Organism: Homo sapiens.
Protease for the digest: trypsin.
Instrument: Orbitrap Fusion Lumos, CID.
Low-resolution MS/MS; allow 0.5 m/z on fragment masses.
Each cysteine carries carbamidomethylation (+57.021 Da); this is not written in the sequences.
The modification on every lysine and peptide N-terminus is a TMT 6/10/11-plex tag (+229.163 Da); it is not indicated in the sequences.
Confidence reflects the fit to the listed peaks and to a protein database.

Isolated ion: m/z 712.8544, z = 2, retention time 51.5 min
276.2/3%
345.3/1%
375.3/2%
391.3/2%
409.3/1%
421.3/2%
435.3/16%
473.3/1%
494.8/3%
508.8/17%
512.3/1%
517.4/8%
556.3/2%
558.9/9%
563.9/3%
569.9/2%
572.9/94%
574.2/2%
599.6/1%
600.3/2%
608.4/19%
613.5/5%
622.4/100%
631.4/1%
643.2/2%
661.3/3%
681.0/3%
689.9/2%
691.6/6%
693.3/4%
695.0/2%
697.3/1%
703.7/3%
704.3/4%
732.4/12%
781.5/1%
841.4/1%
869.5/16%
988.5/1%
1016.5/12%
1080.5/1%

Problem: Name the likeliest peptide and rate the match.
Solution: DGATSAHFQVY [firm, 99%]

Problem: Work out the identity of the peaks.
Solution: 391.3: y3-H2O; 435.3: b7++; 508.8: b8++; 572.9: b9++; 622.4: b10++; 661.3: b5; 693.3: y5; 703.7: p-H2O++; 732.4: b6; 869.5: b7; 1016.5: b8

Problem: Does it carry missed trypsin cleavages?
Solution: Zero missed sites.